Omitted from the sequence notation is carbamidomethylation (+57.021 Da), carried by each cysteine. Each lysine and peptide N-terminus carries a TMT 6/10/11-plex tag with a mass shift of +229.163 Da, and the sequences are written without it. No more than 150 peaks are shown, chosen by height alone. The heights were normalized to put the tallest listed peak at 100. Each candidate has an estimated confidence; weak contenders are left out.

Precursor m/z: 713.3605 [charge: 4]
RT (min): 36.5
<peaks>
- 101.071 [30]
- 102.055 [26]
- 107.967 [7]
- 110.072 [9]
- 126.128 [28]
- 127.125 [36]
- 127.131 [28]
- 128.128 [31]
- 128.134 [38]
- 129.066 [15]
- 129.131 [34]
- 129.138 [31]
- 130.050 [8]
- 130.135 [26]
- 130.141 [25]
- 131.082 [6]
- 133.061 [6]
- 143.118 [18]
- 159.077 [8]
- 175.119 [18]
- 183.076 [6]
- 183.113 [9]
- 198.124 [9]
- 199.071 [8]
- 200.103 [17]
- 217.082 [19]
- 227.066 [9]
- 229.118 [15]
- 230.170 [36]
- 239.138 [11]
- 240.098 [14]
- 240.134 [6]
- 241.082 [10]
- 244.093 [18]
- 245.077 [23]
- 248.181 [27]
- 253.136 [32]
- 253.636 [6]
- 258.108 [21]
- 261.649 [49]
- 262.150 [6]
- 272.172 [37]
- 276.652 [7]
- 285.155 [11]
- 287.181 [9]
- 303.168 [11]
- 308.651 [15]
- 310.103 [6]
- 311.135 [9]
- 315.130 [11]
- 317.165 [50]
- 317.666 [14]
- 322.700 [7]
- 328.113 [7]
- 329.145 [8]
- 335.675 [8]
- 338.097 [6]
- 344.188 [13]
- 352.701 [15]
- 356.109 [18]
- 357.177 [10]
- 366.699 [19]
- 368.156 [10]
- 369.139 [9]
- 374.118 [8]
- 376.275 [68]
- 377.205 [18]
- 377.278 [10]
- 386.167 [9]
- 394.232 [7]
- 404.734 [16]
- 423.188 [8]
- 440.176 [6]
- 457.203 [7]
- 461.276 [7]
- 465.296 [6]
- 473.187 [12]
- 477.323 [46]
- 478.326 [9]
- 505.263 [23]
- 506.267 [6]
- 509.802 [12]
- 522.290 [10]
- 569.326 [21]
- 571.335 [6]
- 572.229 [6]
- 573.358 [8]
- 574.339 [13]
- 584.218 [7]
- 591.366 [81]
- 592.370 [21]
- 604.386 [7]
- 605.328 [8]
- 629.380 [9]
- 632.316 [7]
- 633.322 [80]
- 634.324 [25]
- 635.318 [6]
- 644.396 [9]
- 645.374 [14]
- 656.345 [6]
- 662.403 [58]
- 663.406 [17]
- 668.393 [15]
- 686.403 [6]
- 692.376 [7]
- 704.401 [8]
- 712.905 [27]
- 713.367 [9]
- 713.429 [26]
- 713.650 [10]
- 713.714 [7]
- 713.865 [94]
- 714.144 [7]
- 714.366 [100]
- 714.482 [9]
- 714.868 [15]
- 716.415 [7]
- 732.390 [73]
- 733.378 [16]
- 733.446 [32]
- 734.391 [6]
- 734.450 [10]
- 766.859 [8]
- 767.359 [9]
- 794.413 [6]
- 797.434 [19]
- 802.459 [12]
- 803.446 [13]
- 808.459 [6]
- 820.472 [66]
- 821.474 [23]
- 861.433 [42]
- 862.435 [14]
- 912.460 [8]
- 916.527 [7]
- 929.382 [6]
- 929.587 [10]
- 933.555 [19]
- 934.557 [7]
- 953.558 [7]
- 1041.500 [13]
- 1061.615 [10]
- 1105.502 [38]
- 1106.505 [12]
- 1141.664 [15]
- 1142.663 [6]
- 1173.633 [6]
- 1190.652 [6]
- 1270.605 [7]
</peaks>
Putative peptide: M(+15.99)QQVEN(+0.98)ELDQAQEQLSAANTK, 0.95
Modified residues: oxidation on M1 and deamidation on N6
Molecular formula: C112[13C]8H198N30[15N]2O45S
Monoisotopic mass: 2849.4119 Da
Error: +0.4 ppm
Bonds covered: 15 of 20
Protein match: Tropomyosin (A4URH3)
Protein positions: 50-70
Measured neutral mass: 2849.413 Da
Order not fixed by the main ion series: N6-E7, L8-Q12
Peak labels: y3 (591.366); b3 (633.322); b4 (732.390); y1 (376.275); y6 (820.472); y4 (662.403); y2 (477.323); b5 (861.433); b7 (1105.502); tag reporter (128.134); whole tag (230.170); tag reporter (127.125); tag reporter (129.131); y5 (733.446); tag reporter (129.138); tag reporter (128.128); Q immonium (101.071); tag reporter (126.128); tag reporter (127.131); E immonium (102.055); tag reporter (130.135); b3 iso1 (634.324); tag reporter (130.141); internal EN(+0.98) (245.077); b2 (505.263); y6 iso1 (821.474); internal QE (258.108); b3-64 (569.326); y3 iso1 (592.370); y7 (933.555); internal EN(+0.98)-28 (217.082); b5-64 (797.434); b1 (377.205); internal DQ (244.093); internal EN(+0.98)E-18 (356.109); internal QA (200.103); y4 iso1 (663.406); b4-64 (668.393); internal VE (229.118); internal QE-18 (240.098); b5 iso1 (862.435); y4-17 (645.374); y6-17 (803.446); y3-17 (574.339); b7-64 (1041.500); b7 iso1 (1106.505); y6-18 (802.459); internal VEN(+0.98)E (473.187); internal DQA (315.130); y5 iso1 (734.450); internal QEQ-18 (368.156); y1 iso1 (377.278); internal QVE (357.177); y8 (1061.615); internal QEQ (386.167); internal AQE-18 (311.135); y3-18^2+ (287.181); y2 iso1 (478.326); internal EN(+0.98)-18 (227.066); y4-18 (644.396); y3-18 (573.358); internal SA (159.077); a3 (605.328); internal EN(+0.98)E (374.118); internal AQE (329.145); b6-64 (912.460); internal QAQE (457.203); y7-17 (916.527); y5-17 (716.415); y7 iso1 (934.557); y4-18^2+ (322.700); y9 (1190.652); internal SA-28 (131.082); y9-17 (1173.633); b2 iso1 (506.267)

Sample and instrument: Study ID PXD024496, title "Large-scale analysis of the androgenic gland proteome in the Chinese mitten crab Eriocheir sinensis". This one is from Eriocheir sinensis. Proteome profiling of the androgenic gland of the Chinese mitten crab, part of a genome project that combined multiple omics to study sexual development. Androgenic gland samples from three crabs were analysed with no experimental groups. Conditions of this sample: material: androgenic gland. enzyme=trypsin. The peptide ions were fragmented by HCD; the mass spectrometer was Q Exactive HF.